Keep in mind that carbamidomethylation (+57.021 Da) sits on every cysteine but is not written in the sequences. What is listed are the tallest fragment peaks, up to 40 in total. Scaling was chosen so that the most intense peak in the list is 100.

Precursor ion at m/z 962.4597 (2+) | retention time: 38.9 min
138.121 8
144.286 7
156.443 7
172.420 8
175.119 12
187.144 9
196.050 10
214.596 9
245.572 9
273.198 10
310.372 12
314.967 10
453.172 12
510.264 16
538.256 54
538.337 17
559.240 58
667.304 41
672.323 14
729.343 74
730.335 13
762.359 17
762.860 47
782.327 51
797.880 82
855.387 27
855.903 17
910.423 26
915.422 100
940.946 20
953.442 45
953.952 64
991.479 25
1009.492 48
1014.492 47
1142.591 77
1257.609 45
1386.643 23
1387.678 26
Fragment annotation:
mz,ion
915.422,y7
797.880,y13++
1142.591,y9
729.343,y6
953.952,prec-NH3++
559.240,y4
538.256,b5
782.327,b7
1009.492,b9
1014.492,y8
953.442,prec-H2O++
1257.609,y10
667.304,b6
855.387,y14++
910.423,b8
991.479,b9-H2O
1386.643,y11
762.359,y12++
510.264,a5
672.323,y5
175.119,y1
453.172,internal DAHE
187.144,a2
Best match: TLDAHEDKVWGLHCSR (confident)
Modifications: only the fixed ones | Theoretical neutral mass: 1922.9057 Da | Error: -0.5 ppm | Matched intensity: 81% | Protein: Transducin beta-like protein 3 (TBL3, Q12788) | Species: Homo sapiens | Precursor neutral mass: 1922.905 Da | Residues whose order the peaks leave open: T1-L2, H13-S15

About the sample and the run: Sample source (organism): Homo sapiens. The sample: strain: K562; treatment: none (nuclear proteome); extract: nuclear extract, FASP digest; method: label-free, SAX fractionation; fraction: SAX pH 5. Enzyme: trypsin. Fragmentation type: HCD.